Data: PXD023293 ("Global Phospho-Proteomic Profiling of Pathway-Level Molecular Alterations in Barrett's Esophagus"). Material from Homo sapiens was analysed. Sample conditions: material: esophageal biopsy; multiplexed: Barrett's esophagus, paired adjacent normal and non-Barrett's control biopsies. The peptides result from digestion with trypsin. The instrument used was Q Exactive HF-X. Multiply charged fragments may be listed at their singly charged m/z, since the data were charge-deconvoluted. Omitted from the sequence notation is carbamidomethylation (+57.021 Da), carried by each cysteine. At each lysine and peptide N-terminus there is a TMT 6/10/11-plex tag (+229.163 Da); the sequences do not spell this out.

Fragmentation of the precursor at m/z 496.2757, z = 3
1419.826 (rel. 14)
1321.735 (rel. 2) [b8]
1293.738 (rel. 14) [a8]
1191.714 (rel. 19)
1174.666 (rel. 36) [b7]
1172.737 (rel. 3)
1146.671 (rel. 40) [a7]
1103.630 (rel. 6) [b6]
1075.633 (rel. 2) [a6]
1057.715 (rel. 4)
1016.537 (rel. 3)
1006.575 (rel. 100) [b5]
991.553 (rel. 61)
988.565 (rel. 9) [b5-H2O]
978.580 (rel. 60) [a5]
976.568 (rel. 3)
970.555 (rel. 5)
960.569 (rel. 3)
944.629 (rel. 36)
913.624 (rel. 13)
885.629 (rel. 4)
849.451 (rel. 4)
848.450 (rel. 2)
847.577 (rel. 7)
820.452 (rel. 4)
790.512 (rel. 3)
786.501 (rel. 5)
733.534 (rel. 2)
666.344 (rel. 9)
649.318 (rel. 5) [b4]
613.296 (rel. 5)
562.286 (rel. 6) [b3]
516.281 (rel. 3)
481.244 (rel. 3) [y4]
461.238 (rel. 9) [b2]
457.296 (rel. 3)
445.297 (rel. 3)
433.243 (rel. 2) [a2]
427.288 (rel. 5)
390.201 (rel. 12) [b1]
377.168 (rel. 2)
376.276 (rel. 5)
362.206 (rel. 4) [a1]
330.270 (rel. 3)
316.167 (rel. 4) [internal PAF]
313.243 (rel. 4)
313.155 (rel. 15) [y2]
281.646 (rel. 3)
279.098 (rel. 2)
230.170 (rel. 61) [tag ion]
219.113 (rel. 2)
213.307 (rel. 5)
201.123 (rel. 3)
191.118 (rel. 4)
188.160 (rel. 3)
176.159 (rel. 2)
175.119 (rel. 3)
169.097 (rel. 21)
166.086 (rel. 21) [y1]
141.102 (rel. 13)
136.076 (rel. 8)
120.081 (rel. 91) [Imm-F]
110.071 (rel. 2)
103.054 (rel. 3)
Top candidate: CATSKPAFF [99%]
PTMs: only the fixed ones
Monoisotopic mass: 1485.8056 Da
Precursor error: -0.2 ppm
Explained intensity: 62%
Bonds covered: 8 of 8
Protein: Annexin A1 (ANXA1, P04083)
Protein positions: 270-278
Taxon: Homo sapiens
Precursor neutral mass: 1485.805 Da
Peptide ends: one end was not made by the enzyme
Residues whose order the peaks leave open: none